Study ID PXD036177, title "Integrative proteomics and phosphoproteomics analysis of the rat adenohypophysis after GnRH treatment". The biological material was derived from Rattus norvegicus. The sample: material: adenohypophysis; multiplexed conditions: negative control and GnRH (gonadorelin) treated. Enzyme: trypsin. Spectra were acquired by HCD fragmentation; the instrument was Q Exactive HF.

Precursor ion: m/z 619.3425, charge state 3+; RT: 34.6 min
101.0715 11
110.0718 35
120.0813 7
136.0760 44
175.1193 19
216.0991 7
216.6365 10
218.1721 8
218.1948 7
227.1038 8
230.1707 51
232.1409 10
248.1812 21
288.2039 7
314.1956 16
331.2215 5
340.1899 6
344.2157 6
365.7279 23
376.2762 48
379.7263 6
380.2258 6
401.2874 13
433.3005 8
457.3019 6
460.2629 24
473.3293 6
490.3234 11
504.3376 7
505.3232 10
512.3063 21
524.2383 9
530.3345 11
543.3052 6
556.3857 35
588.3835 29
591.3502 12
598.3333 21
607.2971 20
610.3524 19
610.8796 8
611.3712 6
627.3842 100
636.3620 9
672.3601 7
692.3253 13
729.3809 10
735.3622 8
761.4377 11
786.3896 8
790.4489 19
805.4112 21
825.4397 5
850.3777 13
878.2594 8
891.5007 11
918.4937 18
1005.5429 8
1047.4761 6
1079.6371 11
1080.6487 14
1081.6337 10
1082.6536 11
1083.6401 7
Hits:
1) [+229.1629]-QSC[+57.0215]SILISTM[+15.9949]NK[+229.1629] [highly likely, 90%]
Modifications: a TMT 6/10/11-plex tag on the N-terminus, carbamidomethylation on C3, oxidation on M10 and a TMT 6/10/11-plex tag on K12 | Chemical formula: C72[13C]8H140N18[15N]2O25S2 | Calculated mass: 1854.9949 Da | Observed mass: 1855.006 Da | Order not fixed by the main ion series: Q1-S4, S8-M10
Identified fragments:
- imm(Q), 101.07
- cleaved tag, 230.17
- y(1), 376.28
- y(2), 490.32
- b(4), 692.33
- y(5)-CH4SO, 761.44
- b(5), 805.41
- y(5), 825.44
- b(6), 918.49